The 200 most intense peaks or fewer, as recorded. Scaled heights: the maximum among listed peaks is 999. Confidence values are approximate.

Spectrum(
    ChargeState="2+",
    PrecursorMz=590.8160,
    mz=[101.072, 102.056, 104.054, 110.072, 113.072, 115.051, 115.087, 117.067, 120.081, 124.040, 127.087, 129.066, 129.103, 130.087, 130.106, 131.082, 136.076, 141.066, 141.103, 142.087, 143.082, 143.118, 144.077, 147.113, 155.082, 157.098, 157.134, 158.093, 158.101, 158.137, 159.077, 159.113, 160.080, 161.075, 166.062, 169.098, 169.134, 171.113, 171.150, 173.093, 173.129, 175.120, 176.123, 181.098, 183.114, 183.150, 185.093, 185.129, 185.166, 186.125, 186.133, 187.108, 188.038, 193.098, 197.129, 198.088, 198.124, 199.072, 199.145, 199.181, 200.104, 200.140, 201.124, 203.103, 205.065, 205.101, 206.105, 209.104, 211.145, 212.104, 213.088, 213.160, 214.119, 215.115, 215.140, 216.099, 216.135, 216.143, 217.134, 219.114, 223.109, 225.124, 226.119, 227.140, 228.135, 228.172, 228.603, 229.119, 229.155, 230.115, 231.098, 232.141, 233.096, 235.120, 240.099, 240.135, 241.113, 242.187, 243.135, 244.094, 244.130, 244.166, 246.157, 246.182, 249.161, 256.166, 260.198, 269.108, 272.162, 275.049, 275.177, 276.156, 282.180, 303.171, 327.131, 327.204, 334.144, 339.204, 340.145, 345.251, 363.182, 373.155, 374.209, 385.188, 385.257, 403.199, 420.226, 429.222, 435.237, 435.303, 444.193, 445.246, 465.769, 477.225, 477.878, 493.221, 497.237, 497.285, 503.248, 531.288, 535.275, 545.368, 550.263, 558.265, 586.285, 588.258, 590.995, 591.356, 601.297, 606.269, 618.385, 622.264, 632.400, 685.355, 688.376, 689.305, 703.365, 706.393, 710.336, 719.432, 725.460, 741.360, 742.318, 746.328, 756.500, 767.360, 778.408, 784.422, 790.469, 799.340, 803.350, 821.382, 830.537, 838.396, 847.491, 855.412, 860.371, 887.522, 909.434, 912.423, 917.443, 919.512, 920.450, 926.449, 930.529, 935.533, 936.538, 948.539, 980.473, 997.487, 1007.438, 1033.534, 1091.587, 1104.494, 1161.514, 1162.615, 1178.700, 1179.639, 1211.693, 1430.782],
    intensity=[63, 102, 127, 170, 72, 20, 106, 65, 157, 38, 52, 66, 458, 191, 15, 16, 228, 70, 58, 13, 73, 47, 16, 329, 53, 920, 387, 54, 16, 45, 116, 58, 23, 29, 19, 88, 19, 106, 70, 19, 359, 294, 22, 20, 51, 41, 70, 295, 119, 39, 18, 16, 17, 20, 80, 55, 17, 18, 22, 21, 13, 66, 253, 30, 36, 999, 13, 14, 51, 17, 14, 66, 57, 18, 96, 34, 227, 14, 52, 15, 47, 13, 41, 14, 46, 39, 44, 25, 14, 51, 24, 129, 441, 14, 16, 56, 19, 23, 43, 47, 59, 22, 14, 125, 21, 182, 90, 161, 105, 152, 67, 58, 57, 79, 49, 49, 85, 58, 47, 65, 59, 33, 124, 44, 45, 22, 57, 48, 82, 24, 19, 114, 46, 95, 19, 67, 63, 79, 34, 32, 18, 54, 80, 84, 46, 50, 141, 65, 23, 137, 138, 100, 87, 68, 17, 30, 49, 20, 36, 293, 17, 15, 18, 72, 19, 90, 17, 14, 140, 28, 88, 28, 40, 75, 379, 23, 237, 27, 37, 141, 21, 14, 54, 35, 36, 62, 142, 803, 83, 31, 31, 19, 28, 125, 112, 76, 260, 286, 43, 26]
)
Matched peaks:
- 104.05: imm. M
- 129.10: y1-H2O
- 130.09: y1-NH3
- 130.11: y1-H2O M+1
- 147.11: y1
- 198.09: GAS-H2O internal
- 205.10: a2
- 206.11: a2 M+1
- 212.10: TGA-H2O internal
- 216.10: GAS internal
- 228.17: y2-H2O
- 229.16: y2-NH3
- 230.12: TGA internal
- 233.10: b2
- 246.18: y2
- 334.14: b3
- 345.25: y3
- 373.16: b4-H2O
- 444.19: b5-H2O
- 465.77: y10-H2O 2+
- 531.29: y11-H2O 2+
- 545.37: y5
- 632.40: y6
- 719.43: y7
- 790.47: y8
- 847.49: y9
- 917.44: b10-H2O
- 930.53: y10-H2O
- 948.54: y10
Candidate: TMTGASSSLVVK (confidence 99%)
PTMs: none; Formula: C49H89N13O18S; Error: +0.4 ppm; Matched intensity: 29%; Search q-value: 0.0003; Protein match: CUGBP Elav-like family member 6 (Celf6, Q7TN33); Position in protein: 199-210; Observed mass: 1179.617 Da

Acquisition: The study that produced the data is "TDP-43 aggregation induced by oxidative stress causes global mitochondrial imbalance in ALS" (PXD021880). Source organism: Mus musculus. Enzymatic digestion was performed using trypsin. MS/MS acquired on Q Exactive HF. The software merged each recognised isotope cluster into one peak at charge 1.